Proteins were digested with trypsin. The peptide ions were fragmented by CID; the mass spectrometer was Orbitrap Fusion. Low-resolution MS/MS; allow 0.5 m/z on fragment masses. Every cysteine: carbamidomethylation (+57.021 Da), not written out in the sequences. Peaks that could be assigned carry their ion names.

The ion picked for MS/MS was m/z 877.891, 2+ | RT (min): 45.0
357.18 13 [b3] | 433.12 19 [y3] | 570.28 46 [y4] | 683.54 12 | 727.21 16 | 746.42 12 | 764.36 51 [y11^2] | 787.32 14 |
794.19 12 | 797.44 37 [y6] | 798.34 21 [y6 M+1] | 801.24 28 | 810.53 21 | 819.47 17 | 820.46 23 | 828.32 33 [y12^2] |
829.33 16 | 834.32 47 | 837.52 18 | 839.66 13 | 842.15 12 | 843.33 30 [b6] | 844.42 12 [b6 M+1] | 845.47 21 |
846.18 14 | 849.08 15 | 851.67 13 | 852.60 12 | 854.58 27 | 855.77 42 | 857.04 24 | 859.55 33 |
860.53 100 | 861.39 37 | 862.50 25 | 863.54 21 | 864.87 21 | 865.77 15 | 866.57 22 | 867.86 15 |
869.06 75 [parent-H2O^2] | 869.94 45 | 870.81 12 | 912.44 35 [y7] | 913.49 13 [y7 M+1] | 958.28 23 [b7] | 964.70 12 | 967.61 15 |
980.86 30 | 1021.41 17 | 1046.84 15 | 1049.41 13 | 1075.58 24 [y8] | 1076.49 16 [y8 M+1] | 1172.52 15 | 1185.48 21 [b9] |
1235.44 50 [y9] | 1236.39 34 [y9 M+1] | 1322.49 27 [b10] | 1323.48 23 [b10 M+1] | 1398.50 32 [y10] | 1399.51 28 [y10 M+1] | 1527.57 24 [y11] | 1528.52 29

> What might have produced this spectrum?
1. VQEYCYDNIHFMK[Label:13C(6)15N(2)], very high

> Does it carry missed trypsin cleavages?
No.

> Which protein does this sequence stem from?
eIF5-mimic protein 1 (BZW2, Q9Y6E2), residues 346 to 358.